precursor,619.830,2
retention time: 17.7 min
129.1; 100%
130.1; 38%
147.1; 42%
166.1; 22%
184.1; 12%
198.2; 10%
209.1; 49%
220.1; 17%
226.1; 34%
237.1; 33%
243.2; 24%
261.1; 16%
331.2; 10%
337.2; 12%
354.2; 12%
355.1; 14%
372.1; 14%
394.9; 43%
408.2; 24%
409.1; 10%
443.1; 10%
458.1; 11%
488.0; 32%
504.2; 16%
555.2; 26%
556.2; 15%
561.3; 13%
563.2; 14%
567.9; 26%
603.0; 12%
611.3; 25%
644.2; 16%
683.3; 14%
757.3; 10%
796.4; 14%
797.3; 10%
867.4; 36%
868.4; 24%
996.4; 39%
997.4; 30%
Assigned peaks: y1 (147.1), y2 (261.1), y3 (408.2), y4 (555.2), y5 (683.3), y6 (796.4), y7 (867.4), y8 (996.4), b2 (243.2), b3 (372.1), b4 (443.1), y1-18 (129.1), b2-17 (226.1), b3-18 (354.2), b3-17 (355.1), y7 M+1 (868.4), y8 M+1 (997.4)
Suggested sequence: NKEAIQFFNK, confident, 99%
Formula: C57H87N15O16
Share of listed intensity explained: 51%
Backbone bonds with an ion: 8 of 9
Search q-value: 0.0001
Order not shown by the fragments: N1-K2

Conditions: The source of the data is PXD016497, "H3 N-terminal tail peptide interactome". Sample source (organism): Xenopus laevis. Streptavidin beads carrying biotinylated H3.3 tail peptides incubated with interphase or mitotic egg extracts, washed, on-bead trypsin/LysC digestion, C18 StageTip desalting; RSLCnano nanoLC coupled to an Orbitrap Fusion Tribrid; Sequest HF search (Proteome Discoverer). Sample details: material: egg extract; extract: biotinylated H3.3 N-terminal tail peptide pull-down, streptavidin beads. The protease used was trypsin. Which fragmentation method? HCD. Fragment m/z values are accurate only to about 0.5.